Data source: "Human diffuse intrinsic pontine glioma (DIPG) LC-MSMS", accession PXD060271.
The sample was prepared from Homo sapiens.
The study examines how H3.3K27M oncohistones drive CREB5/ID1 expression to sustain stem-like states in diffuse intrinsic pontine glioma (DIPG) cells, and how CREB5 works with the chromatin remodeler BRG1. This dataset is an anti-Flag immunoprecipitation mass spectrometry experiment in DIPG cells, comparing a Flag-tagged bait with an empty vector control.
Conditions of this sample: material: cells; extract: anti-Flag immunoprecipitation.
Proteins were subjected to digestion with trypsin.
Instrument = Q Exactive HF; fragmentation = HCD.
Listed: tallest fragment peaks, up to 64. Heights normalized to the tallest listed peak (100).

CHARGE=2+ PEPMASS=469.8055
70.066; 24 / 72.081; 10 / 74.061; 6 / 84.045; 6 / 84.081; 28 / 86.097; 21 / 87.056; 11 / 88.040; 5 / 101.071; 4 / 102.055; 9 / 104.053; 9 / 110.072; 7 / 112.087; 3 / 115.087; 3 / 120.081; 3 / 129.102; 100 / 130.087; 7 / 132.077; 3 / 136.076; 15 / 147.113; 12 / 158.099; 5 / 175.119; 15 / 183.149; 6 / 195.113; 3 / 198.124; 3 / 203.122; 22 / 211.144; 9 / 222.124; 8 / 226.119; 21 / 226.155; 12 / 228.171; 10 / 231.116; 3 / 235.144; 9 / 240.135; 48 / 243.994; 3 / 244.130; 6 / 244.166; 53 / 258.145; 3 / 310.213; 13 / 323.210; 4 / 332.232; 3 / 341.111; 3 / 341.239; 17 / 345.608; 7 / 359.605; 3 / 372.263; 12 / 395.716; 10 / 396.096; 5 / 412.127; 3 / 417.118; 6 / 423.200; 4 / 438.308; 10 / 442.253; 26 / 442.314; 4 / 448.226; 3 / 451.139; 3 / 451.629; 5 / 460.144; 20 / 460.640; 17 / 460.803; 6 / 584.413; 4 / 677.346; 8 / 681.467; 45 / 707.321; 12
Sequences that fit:
* EKPIVKPK 0.95
Chemical formula: C44H79N11O11
Monoisotopic mass: 937.5961 Da
Error: +0.4 ppm
Intensity explained: 57%
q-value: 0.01
Source protein: KRR1 small subunit processome component homolog (KRR1, Q13601)
Residues: 326-333
Precursor neutral mass: 937.596 Da
Order not fixed by the main ion series: E1-K2, I4-V5
Identified fragments:
70.066; 24 [P immonium] / 72.081; 10 [V immonium] / 74.061; 6 [?] / 84.045; 6 [E-H2O immonium] / 84.081; 28 [K-NH3 immonium] / 86.097; 21 [L/I immonium] / 87.056; 11 [?] / 88.040; 5 [?] / 101.071; 4 [?] / 102.055; 9 [a1] / 104.053; 9 [?] / 110.072; 7 [?] / 112.087; 3 [?] / 115.087; 3 [?] / 120.081; 3 [?] / 129.102; 100 [y1-H2O] / 130.087; 7 [y1-NH3] / 132.077; 3 [?] / 136.076; 15 [?] / 147.113; 12 [y1] / 158.099; 5 [?] / 175.119; 15 [?] / 183.149; 6 [?] / 195.113; 3 [?] / 198.124; 3 [?] / 203.122; 22 [?] / 211.144; 9 [?] / 222.124; 8 [?] / 226.119; 21 [?] / 226.155; 12 [y2-H2O] / 228.171; 10 [?] / 231.116; 3 [?] / 235.144; 9 [?] / 240.135; 48 [b2-H2O] / 243.994; 3 [?] / 244.130; 6 [?] / 244.166; 53 [y2] / 258.145; 3 [b2] / 310.213; 13 [internal-PIV] / 323.210; 4 [?] / 332.232; 3 [?] / 341.111; 3 [?] / 341.239; 17 [y6++] / 345.608; 7 [?] / 359.605; 3 [?] / 372.263; 12 [y3] / 395.716; 10 [?] / 396.096; 5 [?] / 412.127; 3 [?] / 417.118; 6 [?] / 423.200; 4 [?] / 438.308; 10 [internal-KPIV] / 442.253; 26 [?] / 442.314; 4 [?] / 448.226; 3 [?] / 451.139; 3 [?] / 451.629; 5 [?] / 460.144; 20 [?] / 460.640; 17 [?] / 460.803; 6 [p-H2O++] / 584.413; 4 [y5] / 677.346; 8 [?] / 681.467; 45 [y6] / 707.321; 12 [?]